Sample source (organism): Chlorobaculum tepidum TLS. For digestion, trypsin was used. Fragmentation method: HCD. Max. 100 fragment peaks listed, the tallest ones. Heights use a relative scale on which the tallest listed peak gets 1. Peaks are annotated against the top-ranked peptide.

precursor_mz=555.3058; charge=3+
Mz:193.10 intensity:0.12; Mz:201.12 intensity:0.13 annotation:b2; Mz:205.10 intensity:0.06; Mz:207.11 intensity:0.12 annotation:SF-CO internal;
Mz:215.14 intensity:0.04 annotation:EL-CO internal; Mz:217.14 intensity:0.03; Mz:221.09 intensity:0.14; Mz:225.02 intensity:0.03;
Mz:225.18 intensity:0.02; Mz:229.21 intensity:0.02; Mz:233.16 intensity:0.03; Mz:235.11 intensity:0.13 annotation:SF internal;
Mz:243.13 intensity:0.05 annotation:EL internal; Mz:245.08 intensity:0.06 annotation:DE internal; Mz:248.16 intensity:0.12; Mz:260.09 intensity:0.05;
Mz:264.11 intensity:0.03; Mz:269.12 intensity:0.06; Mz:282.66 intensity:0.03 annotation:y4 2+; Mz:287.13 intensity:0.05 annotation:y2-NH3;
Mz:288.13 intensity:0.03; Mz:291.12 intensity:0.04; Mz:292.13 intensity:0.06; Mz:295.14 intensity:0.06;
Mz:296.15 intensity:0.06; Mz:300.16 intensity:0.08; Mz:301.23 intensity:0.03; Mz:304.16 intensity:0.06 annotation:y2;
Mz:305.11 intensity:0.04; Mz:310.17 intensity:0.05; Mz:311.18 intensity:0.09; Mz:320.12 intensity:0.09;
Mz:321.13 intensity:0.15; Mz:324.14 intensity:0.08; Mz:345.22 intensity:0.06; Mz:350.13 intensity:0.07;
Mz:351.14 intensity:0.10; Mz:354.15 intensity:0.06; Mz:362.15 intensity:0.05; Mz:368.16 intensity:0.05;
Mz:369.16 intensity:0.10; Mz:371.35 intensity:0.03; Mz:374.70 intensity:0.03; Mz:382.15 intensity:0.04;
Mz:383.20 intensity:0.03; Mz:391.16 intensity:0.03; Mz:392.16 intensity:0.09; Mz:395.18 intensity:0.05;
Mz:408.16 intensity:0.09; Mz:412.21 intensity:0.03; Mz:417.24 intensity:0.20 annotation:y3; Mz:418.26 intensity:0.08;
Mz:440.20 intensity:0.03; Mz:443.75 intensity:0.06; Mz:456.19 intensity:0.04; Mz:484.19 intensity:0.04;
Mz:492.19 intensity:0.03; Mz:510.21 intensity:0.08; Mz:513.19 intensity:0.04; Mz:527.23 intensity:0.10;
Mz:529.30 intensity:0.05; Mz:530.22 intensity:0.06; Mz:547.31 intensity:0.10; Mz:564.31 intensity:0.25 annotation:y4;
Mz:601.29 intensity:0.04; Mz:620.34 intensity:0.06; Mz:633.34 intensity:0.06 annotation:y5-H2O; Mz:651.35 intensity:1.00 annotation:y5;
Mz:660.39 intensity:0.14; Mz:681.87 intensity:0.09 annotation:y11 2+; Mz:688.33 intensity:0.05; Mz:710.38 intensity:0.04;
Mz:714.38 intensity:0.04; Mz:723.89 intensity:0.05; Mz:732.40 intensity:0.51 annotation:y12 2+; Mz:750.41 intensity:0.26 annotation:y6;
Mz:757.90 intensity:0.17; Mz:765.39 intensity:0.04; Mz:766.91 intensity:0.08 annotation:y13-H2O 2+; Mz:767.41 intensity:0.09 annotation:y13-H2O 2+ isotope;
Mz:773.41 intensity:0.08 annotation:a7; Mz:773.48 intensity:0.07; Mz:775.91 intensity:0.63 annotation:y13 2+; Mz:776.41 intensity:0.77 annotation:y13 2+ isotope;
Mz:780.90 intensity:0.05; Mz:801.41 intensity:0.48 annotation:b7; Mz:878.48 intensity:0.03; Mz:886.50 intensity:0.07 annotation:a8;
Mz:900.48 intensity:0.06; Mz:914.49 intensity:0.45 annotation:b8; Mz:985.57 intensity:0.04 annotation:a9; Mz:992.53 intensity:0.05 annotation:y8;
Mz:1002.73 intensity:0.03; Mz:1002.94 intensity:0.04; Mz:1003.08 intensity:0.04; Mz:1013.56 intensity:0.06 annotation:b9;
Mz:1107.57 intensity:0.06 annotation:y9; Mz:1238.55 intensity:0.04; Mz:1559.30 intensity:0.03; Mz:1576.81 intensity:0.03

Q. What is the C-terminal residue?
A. R (arginine).

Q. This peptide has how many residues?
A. Number of residues: 14.

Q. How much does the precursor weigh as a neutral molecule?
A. 1662.896 Da, the result of (m/z minus 1.00728) times 3.

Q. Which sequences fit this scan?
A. LSTVRDELVSFLER [0.99]

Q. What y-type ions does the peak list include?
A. y2, y3, y4, y5, y6, y8, y9, y11, y12 and y13.